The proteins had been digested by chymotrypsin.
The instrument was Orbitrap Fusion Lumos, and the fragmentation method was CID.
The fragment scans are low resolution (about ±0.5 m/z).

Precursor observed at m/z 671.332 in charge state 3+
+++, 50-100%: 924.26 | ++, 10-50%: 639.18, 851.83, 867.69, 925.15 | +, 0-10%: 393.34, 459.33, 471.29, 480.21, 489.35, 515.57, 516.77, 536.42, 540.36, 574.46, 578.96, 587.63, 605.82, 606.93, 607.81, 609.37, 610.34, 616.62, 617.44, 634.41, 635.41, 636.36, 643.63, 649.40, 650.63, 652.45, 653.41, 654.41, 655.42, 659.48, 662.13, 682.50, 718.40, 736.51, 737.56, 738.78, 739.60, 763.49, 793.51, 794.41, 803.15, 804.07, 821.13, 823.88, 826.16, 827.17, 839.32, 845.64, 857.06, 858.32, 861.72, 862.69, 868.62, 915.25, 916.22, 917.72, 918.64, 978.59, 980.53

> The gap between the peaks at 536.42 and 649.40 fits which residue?
The gap amounts to 112.98; the matching residue is leucine or isoleucine (L/I) at residue mass 113.08.

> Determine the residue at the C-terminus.
Phenylalanine [F].

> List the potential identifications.
IKNFGEEVDDESLKELF
Confidence: 99%
Also possible: none found

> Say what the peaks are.
y4 (536.42) | b10²⁺ (574.46) | b11²⁺ (639.18) | y5 (649.40) | b12²⁺ (682.50) | y6 (736.51) | b14²⁺ (803.15) | b15²⁺ (867.69) | b16²⁺ (924.26)